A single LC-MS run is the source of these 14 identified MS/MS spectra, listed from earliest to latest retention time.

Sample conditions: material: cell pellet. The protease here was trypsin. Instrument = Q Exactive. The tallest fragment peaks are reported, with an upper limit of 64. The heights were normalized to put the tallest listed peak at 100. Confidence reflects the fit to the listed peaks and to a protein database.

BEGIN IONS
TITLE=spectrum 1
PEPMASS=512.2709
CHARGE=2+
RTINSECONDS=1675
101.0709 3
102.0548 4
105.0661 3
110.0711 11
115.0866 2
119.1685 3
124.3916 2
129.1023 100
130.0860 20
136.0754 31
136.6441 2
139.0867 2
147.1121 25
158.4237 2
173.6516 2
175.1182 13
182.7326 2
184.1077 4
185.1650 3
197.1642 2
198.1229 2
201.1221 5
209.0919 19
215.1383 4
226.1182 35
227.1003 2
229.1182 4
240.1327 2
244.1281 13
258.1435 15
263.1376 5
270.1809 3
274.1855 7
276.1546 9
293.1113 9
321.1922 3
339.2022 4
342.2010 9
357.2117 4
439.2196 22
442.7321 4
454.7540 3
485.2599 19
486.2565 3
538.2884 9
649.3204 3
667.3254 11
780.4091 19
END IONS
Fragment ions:
ion	m/z
y1-H2O	129.1023
b2-H2O	226.1182
Y immonium	136.0754
y1	147.1121
y3	439.2196
y1-NH3	130.0860
y6	780.4091
y2-H2O	258.1435
b2	244.1281
y5	667.3254
y4	538.2884
y2	276.1546
int(IEV)	342.2010
int(YE)	293.1113
int(EV-CO)	201.1221
int(VY)	263.1376
int(EV)	229.1182
b3-H2O	339.2022
b3	357.2117
E immonium	102.0548
y5-H2O	649.3204
b4	486.2565
y7^2	454.7540
b2-NH3	227.1003
Peptide call: DKIEVYEK (firm)
Formula: C46H74N10O16
Theoretical neutral mass: 1022.5284 Da

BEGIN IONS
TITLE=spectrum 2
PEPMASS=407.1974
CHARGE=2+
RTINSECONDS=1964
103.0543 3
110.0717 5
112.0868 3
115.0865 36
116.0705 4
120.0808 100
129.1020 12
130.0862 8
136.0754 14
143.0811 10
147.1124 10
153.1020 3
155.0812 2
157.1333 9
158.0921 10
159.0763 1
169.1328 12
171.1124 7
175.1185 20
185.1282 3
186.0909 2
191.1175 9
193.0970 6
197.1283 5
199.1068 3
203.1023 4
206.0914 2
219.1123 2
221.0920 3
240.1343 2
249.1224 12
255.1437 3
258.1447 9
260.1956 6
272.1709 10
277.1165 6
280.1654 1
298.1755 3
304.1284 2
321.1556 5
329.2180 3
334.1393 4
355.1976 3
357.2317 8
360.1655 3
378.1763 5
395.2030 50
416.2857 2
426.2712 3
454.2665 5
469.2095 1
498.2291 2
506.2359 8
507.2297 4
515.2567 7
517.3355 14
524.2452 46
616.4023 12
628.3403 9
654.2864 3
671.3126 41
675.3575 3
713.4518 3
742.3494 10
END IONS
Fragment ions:
ion	m/z
F immonium	120.0808
y3	395.2030
y4	524.2452
y5	671.3126
a2	115.0865
y1	175.1185
Y immonium	136.0754
int(FE-CO)	249.1224
y6	742.3494
y1-NH3	158.0921
b2	143.0811
int(AF-CO)	191.1175
y4-H2O	506.2359
int(GY-CO)	193.0970
int(FE)	277.1165
y3-NH3	378.1763
y2-NH3	321.1556
int(FEG)	334.1393
R-NH3 immonium	112.0868
int(GY)	221.0920
y5-NH3	654.2864
int(AF)	219.1123
Peptide call: AAFEGYR (firm)
Formula: C37H52N10O11
Theoretical neutral mass: 812.3817 Da
Apparently also in the isolation window: TPVTGVIK [z=2] - y1 147.1124, b2 199.1068, y2 260.1956, b3 298.1755, y4 416.2857, y5 517.3355, y6 616.4023, y7 713.4518

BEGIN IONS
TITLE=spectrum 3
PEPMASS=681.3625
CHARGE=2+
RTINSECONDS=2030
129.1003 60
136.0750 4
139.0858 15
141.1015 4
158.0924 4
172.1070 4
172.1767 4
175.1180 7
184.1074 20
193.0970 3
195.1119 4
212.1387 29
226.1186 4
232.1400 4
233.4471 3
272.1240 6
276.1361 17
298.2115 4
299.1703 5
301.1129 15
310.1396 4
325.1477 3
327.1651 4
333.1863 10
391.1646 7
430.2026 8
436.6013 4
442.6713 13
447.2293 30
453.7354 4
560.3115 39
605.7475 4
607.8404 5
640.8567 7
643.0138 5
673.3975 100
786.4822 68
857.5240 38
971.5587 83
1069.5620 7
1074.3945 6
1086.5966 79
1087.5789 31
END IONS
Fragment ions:
ion	m/z
y6	673.3975
y9	971.5587
y10	1086.5966
y7	786.4822
y5	560.3115
y8	857.5240
y4	447.2293
b2-CH4SO	212.1387
b2	276.1361
int(DNA)	301.1129
y3	333.1863
y4-NH3	430.2026
y10-NH3	1069.5620
y1	175.1180
b3	391.1646
int(NAI)	299.1703
y11^2	607.8404
y2	232.1400
y1-NH3	158.0924
b3-CH4SO	327.1651
int(AIL)	298.2115
Peptide call: M[+15.9949]KDNAILINTGR (firm)
Formula: C56H100N18O19S
Theoretical neutral mass: 1360.7133 Da

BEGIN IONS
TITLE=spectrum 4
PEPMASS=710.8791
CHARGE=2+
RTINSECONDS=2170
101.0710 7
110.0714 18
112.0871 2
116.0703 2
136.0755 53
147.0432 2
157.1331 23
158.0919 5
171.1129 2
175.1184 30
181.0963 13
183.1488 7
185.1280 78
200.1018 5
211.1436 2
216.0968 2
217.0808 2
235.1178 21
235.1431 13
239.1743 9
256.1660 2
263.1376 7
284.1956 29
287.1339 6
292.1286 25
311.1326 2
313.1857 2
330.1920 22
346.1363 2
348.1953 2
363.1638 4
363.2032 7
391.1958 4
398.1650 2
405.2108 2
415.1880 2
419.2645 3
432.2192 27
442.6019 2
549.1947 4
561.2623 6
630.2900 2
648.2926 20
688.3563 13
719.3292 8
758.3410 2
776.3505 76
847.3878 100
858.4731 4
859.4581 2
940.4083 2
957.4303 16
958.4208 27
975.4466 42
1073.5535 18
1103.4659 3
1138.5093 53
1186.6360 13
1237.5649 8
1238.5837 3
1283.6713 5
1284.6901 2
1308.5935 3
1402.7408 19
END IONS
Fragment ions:
ion	m/z
y1	175.1184
b3-H2O	330.1920
b2	235.1178
y10	1073.5535
H immonium	110.0714
y6	688.3563
y11	1186.6360
Q immonium	101.0710
y3	363.2032
y1-NH3	158.0919
y12	1283.6713
y8	858.4731
R-NH3 immonium	112.0871
Peptide call: HPLSQAVPIDTSR (firm)
Formula: C61H101N19O20
Theoretical neutral mass: 1419.7470 Da

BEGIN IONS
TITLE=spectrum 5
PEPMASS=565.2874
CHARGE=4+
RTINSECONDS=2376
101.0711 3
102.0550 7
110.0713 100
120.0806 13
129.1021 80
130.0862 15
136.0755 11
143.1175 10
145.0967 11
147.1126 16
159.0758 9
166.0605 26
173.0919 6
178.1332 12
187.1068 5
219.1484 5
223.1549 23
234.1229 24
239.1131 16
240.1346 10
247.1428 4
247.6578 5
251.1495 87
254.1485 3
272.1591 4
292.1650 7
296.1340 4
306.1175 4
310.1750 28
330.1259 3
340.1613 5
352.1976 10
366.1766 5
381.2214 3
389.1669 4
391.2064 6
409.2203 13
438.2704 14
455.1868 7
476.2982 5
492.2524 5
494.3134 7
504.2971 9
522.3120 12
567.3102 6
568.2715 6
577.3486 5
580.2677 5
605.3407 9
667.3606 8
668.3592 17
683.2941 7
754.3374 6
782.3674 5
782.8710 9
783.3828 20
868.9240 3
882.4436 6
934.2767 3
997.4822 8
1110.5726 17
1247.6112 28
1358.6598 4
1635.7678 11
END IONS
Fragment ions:
ion	m/z
H immonium	110.0713
b2	251.1495
y1-H2O	129.1021
y2	310.1750
y10	1247.6112
a2	223.1549
y6	783.3828
y9	1110.5726
y5	668.3592
int(HT)	239.1131
y1	147.1126
y1-NH3	130.0862
y3	438.2704
b4	409.2203
b5	522.3120
Y immonium	136.0755
int(TA-CO)	145.0967
y14	1635.7678
b3	352.1976
b5-H2O	504.2971
int(TG)	159.0758
b6-H2O	605.3407
y13^2	782.8710
y8	997.4822
y2-H2O	292.1650
int(DTTH)	455.1868
E immonium	102.0550
y7	882.4436
y4	567.3102
b4-H2O	391.2064
int(TA)	173.0919
int(HLD)	366.1766
int(TTH)	340.1613
int(HTG)	296.1340
int(TGL)	272.1591
b13-H2O	1358.6598
int(TADT)	389.1669
int(DVD)	330.1259
int(TGL-H2O)	254.1485
a4	381.2214
y15^2	868.9240
Peptide call: LHTGLTADTTHLDVDTEKYK (firm)
Formula: C98H156N26O35
Theoretical neutral mass: 2257.1226 Da

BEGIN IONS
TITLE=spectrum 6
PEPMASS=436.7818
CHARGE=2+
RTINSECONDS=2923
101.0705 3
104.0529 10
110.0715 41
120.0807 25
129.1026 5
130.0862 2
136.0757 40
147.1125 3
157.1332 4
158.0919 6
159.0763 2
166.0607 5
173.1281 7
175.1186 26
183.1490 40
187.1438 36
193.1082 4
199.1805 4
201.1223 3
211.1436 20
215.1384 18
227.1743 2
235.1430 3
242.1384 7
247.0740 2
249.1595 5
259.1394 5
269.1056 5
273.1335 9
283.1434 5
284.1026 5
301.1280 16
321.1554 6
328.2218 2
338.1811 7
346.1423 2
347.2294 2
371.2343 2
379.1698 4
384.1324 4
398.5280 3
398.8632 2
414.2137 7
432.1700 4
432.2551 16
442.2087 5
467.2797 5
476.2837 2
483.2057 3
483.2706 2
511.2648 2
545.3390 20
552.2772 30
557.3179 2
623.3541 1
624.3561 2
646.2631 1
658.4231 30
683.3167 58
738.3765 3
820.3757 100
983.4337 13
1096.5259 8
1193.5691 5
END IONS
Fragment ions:
ion	m/z
a2	187.1438
y6	658.4231
y1	175.1186
y5	545.3390
b2	215.1384
y4	432.2551
y1-NH3	158.0919
y2-NH3	259.1394
b3	328.2218
Peptide call: TLLLGVTR (good)
Formula: C39H73N11O11
Theoretical neutral mass: 871.5491 Da
Apparently also in the isolation window: LPLYHMDVYR [z=3] - b2 211.1436, y2 338.1811, y4 552.2772, y5 683.3167, y6 820.3757, y7 983.4337, y8 1096.5259, y9 1193.5691

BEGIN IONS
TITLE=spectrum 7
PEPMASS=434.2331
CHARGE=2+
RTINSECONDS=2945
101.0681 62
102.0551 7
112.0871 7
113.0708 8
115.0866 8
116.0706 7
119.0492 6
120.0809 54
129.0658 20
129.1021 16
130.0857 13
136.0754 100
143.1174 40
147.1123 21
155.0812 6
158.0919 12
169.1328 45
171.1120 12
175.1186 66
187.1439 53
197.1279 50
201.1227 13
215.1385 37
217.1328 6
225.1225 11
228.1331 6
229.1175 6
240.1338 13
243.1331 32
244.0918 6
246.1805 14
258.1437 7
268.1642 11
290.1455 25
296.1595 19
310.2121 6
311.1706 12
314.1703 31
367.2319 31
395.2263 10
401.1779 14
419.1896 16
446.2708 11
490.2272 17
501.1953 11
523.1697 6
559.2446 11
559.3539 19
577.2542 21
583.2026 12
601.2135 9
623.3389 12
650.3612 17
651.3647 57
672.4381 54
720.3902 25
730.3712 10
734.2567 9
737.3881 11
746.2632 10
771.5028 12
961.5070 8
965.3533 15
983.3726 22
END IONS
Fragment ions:
ion	m/z
F immonium	120.0809
y6	720.3902
y1	147.1123
y1-H2O	129.1021
y1-NH3	130.0857
y5	623.3389
y2-H2O	258.1437
E immonium	102.0551
a2	217.1328
Peptide call: FPFTVEK (good)
Formula: C43H62N8O11
Theoretical neutral mass: 866.4538 Da

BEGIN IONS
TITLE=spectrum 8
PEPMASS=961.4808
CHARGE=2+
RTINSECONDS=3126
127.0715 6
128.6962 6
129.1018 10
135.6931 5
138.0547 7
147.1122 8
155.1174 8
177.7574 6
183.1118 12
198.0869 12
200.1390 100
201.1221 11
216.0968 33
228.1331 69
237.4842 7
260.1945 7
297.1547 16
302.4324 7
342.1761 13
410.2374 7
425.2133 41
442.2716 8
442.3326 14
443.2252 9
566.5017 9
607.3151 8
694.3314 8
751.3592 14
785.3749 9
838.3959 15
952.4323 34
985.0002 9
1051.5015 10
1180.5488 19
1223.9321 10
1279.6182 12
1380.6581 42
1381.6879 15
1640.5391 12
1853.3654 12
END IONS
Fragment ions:
ion	m/z
a2	200.1390
b2	228.1331
y13	1380.6581
b4-H2O	425.2133
y9	952.4323
int(NT)	216.0968
y11	1180.5488
y8	838.3959
y7	751.3592
b3	342.1761
y12	1279.6182
int(TV-H2O)	183.1118
int(NT-H2O)	198.0869
int(TV)	201.1221
y1-H2O	129.1018
y10	1051.5015
b4	443.2252
y6	694.3314
y5	607.3151
y1	147.1122
y2	260.1945
Peptide call: NINTVTVEVNSGSSEMLK (firm)
Formula: C79H136N22O31S
Theoretical neutral mass: 1920.9463 Da

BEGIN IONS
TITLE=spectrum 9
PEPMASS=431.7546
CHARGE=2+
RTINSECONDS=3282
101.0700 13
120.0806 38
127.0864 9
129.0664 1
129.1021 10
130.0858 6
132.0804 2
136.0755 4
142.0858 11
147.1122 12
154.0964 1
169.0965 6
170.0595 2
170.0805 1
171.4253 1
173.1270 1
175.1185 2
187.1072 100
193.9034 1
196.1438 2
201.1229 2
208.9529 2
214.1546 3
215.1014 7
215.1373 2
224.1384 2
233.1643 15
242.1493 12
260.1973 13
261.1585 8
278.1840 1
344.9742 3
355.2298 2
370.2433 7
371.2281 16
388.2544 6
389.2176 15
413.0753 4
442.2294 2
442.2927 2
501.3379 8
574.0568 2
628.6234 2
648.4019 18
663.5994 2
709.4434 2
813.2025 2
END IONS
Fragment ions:
ion	m/z
a2	187.1072
F immonium	120.0806
y5	648.4019
y3-NH3	371.2281
int(FIQ)	389.2176
int(FI-CO)	233.1643
Q immonium	101.0700
y2	260.1973
y1	147.1122
int(IQ)	242.1493
y1-H2O	129.1021
y4	501.3379
int(FI)	261.1585
b2	215.1014
y3-H2O	370.2433
y1-NH3	130.0858
y3	388.2544
int(IQ-CO)	214.1546
int(IQL)	355.2298
Peptide call: DVFIQLK (firm)
Formula: C41H67N9O11
Theoretical neutral mass: 861.4960 Da

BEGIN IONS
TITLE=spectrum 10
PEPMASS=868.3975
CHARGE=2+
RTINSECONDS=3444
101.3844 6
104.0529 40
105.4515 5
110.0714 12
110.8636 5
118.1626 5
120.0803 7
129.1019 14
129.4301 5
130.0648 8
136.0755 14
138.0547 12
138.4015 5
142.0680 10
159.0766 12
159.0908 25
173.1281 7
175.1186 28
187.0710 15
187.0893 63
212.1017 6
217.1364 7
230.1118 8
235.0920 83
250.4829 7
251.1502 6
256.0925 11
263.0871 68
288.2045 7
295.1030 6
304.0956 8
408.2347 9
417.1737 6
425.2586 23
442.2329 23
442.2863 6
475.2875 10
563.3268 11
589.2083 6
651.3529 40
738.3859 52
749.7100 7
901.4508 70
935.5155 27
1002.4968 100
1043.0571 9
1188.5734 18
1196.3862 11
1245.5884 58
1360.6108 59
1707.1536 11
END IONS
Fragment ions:
ion	m/z
y8	1002.4968
a2	235.0920
y7	901.4508
b2	263.0871
y11	1360.6108
y10	1245.5884
y6	738.3859
M immonium	104.0529
y5	651.3529
y1	175.1186
W immonium	159.0908
y3	425.2586
y9	1188.5734
Y immonium	136.0755
H immonium	110.0714
y3-NH3	408.2347
y2	288.2045
int(HL)	251.1502
Peptide call: MMIDGWTYSPEHLR (firm)
Formula: C77H114N20O22S2
Theoretical neutral mass: 1734.7858 Da

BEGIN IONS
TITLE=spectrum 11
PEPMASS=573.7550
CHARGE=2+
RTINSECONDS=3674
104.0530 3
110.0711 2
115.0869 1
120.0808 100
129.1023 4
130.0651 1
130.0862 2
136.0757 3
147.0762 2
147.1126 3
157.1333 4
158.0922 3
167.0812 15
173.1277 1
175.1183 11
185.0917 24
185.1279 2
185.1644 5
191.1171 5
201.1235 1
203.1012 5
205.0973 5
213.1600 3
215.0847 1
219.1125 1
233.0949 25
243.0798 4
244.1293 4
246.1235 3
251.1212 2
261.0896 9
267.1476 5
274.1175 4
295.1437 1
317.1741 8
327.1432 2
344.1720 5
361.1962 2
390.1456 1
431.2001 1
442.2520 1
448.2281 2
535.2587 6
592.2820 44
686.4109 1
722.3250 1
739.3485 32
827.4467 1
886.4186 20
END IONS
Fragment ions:
ion	m/z
F immonium	120.0808
y5	592.2820
y6	739.3485
a2	233.0949
y7	886.4186
y1	175.1183
b2	261.0896
y4	535.2587
y2-NH3	344.1720
int(FG)	205.0973
int(FF-CO)	267.1476
b2-H2O	243.0798
int(SW)	274.1175
y1-NH3	158.0922
int(SW-CO)	246.1235
M immonium	104.0530
y3	448.2281
y2	361.1962
y6-NH3	722.3250
int(FF)	295.1437
y3-NH3	431.2001
b3-H2O	390.1456
Peptide call: EMFFGSSWR (firm)
Formula: C53H71N13O14S
Theoretical neutral mass: 1145.4964 Da

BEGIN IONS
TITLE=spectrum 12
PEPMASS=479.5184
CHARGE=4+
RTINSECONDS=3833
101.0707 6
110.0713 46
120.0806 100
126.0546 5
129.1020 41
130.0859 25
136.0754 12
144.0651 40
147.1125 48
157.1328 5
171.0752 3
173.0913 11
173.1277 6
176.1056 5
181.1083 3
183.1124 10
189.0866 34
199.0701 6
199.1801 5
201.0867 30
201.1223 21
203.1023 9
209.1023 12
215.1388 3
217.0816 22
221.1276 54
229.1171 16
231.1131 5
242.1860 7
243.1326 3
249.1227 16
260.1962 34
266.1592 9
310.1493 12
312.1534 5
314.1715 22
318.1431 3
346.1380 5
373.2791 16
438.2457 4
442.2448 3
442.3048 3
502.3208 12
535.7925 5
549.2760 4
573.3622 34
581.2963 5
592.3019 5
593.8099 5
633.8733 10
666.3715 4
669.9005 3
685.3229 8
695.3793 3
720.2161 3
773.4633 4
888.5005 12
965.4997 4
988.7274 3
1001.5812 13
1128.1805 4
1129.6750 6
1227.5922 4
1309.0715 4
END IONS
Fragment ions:
ion	m/z
F immonium	120.0806
int(TF-CO)	221.1276
y1	147.1125
H immonium	110.0713
y1-H2O	129.1020
y2	260.1962
y5	573.3622
int(DT-CO)	189.0866
int(AE)	201.0867
y1-NH3	130.0859
int(DT)	217.0816
int(IAE)	314.1715
a2	201.1223
b2	229.1171
y3	373.2791
int(TF)	249.1227
y9	1001.5812
int(TAH)	310.1493
int(AH)	209.1023
y8	888.5005
y4	502.3208
int(TA)	173.0913
y11^2	633.8733
int(HK)	266.1592
y2-H2O	242.1860
y10	1129.6750
int(DT-H2O)	199.0701
int(TF-H2O)	231.1131
b3-H2O	312.1534
int(TAHK)	438.2457
y7	773.4633
int(EL-CO)	215.1388
int(AH-CO)	181.1083
int(EL)	243.1326
Peptide call: IDTFTAHKLDSIAELLK (firm)
Formula: C87H143N21O27
Theoretical neutral mass: 1914.0462 Da

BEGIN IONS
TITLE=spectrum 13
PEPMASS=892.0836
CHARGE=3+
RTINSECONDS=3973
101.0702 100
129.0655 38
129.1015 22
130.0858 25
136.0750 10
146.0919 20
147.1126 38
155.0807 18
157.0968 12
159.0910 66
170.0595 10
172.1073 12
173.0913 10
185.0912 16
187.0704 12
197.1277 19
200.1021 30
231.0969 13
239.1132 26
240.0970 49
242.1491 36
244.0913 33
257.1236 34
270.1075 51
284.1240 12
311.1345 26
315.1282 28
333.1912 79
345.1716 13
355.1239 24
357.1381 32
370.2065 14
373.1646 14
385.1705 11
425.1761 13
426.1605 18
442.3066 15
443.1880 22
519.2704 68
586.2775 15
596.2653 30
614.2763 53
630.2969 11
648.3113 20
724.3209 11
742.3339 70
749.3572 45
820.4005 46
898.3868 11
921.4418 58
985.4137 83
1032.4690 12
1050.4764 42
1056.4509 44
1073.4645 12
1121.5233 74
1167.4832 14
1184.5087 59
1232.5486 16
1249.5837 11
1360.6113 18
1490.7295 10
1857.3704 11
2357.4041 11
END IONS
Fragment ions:
ion	m/z
Q immonium	101.0702
b10	985.4137
y2	333.1912
y9	1121.5233
b8	742.3339
y3	519.2704
W immonium	159.0910
b12	1184.5087
y7	921.4418
b7	614.2763
int(PGD)	270.1075
y6	820.4005
y5	749.3572
b11	1056.4509
y8	1050.4764
y1	147.1126
int(LQ)	242.1491
int(QQ)	257.1236
int(QD)	244.0913
b4	357.1381
b7-H2O	596.2653
int(AQ)	200.1021
int(QDA)	315.1282
y1-NH3	130.0858
int(QQDA)	443.1880
y1-H2O	129.1015
y4	648.3113
y11-NH3	1360.6113
b5-H2O	426.1605
int(PG)	155.0807
b2	185.0912
y10-NH3	1232.5486
a7	586.2775
b12-NH3	1167.4832
int(WW)	373.1646
int(LQQ)	370.2065
int(ET)	231.0969
int(WW-CO)	345.1716
a2	157.0968
int(DA)	187.0704
int(AQ-CO)	172.1073
y8-H2O	1032.4690
y4-H2O	630.2969
y10	1249.5837
b8-H2O	724.3209
y12	1490.7295
int(TA)	173.0913
Peptide call: SPGDSGLQQDAQIQQAETATEWWK (firm)
Formula: C115H172N32O42
Theoretical neutral mass: 2673.2307 Da

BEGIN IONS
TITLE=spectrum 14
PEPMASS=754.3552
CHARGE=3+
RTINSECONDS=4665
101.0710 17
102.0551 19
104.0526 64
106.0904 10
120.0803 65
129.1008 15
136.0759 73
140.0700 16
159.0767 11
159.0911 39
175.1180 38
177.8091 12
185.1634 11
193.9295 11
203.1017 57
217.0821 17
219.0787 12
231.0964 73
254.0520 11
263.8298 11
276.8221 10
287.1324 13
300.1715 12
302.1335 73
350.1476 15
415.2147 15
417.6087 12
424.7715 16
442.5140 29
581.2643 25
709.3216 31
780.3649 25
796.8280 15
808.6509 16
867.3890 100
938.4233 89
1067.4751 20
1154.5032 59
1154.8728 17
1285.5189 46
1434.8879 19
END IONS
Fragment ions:
ion	m/z
y7	867.3890
y8	938.4233
b3	302.1335
Y immonium	136.0759
b2	231.0964
M immonium	104.0526
y10	1154.5032
a2	203.1017
W immonium	159.0911
y1	175.1180
y5	709.3216
y6	780.3649
y4	581.2643
y9	1067.4751
E immonium	102.0551
Q immonium	101.0710
int(SE)	217.0821
int(YW)	350.1476
b4	415.2147
y2-NH3	287.1324
int(MS)	219.0787
int(WL)	300.1715
int(AS)	159.0767
Peptide call: TEALYWLVMSEASAQNYER (firm)
Formula: C100H149N25O33S
Theoretical neutral mass: 2260.0470 Da